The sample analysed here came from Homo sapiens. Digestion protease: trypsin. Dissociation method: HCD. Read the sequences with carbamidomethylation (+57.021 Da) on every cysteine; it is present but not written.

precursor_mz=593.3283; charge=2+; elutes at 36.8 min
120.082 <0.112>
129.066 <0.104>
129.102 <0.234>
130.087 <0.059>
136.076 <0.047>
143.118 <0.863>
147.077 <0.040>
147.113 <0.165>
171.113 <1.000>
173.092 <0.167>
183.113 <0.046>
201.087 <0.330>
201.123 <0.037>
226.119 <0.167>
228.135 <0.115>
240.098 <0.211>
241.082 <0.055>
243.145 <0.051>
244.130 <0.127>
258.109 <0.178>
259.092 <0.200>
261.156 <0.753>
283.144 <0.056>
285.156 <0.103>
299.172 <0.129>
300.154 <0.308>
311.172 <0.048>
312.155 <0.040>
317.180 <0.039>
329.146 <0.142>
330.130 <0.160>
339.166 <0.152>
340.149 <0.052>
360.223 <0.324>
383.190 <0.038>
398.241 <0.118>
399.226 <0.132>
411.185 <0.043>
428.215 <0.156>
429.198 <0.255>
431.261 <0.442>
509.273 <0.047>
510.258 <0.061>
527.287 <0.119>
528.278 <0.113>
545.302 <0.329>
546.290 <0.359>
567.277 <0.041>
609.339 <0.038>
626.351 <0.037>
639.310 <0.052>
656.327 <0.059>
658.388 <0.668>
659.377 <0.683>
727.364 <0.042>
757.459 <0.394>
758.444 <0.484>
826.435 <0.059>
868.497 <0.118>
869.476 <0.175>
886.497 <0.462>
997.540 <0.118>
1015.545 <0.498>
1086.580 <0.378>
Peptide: VAEQVLN[+0.9840]AVNK 98%
Chemical formula: C51H88N14O18 | Backbone bonds with an ion: 10 of 10 | From protein: Retinoid-inducible serine carboxypeptidase (SCPEP1, Q9HB40) | Position in protein: 233-243
Fragment assignments: y1-H2O = 129.102, y1-NH3 = 130.087, a2 = 143.118, y1 = 147.113, b2 = 171.113, internal AE-CO = 173.092, internal AE = 201.087, internal QV = 228.135, internal EQ-H2O = 240.098, y2-H2O = 243.145, y2-NH3 = 244.130, internal EQ = 258.109, y2 = 261.156, internal AVN = 285.156, b3 = 300.154, internal AEQ = 329.146, y3 = 360.223, internal VLN[+0.9840]A = 399.226, b4-NH3 = 411.185, b4 = 428.215, y4 = 431.261, b5-H2O = 509.273, b5-NH3 = 510.258, b5 = 527.287, y5 = 546.290, y6 = 659.377, y7 = 758.444, b8 = 826.435, y8-NH3 = 869.476, y8 = 886.497, y9-H2O = 997.540, y9 = 1015.545, y10 = 1086.580